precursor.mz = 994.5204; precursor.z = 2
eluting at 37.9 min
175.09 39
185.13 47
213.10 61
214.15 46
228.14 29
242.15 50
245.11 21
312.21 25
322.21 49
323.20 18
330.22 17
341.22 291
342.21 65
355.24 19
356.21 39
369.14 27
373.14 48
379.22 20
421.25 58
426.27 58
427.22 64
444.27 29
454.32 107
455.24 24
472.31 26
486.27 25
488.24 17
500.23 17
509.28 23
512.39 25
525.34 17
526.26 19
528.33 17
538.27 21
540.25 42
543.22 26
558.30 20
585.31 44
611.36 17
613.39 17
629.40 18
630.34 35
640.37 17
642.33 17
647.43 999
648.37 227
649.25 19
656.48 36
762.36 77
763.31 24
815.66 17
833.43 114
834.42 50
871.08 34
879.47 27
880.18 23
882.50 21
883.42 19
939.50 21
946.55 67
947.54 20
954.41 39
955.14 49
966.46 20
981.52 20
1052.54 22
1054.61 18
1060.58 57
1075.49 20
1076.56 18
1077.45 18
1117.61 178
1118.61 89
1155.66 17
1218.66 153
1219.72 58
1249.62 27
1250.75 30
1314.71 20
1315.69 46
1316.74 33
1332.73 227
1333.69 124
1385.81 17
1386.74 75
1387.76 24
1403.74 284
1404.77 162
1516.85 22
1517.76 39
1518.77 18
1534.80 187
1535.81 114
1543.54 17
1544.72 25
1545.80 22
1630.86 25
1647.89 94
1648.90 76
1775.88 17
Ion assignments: y1 = 175.09; y2 = 322.21; y3 = 421.25; y5 = 647.43; y6 = 762.36; y7 = 833.43; y8 = 946.55; y9 = 1060.58; y10 = 1117.61; y11 = 1218.66; y12 = 1332.73; y13 = 1403.74; y14 = 1534.80; y15 = 1647.89; b2 = 213.10; b3 = 341.22; b4 = 454.32; b5 = 585.31; b6 = 656.48; b11 = 1155.66; y5-17 = 630.34; y12-18 = 1314.71; y12-17 = 1315.69; y13-17 = 1386.74; y14-18 = 1516.85; y14-17 = 1517.76; y15-17 = 1630.86; a2 = 185.13; a4 = 426.27; b4 isotope = 455.24; y5 isotope = 648.37; y6 isotope = 763.31; y7 isotope = 834.42; y8 isotope = 947.54; y10 isotope = 1118.61; y11 isotope = 1219.72; y12-17 isotope = 1316.74; y12 isotope = 1333.69; y13-17 isotope = 1387.76; y13 isotope = 1404.77; y14-17 isotope = 1518.77; y14 isotope = 1535.81
Assignment: LVQLMANTGNIADPEVFR (99%)
PTMs: none | Theoretical neutral mass: 1987.0197 Da | Error: +3.3 ppm | Bond coverage: 15 of 17 | Neutral mass: 1987.026 Da | Order taken from the database: L1-V2, P14-E15

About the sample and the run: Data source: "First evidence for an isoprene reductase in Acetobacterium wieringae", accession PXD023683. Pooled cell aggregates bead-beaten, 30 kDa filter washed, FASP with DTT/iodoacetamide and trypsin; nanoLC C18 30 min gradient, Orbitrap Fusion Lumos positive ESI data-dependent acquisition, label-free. Experimental condition: organism: enrichment culture (Acetobacterium wieringae and Comamonas sp.); material: cells; medium: H2/bicarbonate minimal medium; treatment: isoprene; time: 10 days. Digestion: trypsin. Tandem mass spectra were obtained on Orbitrap Fusion Lumos by means of HCD fragmentation. The fragment scans are low resolution (about ±0.5 m/z).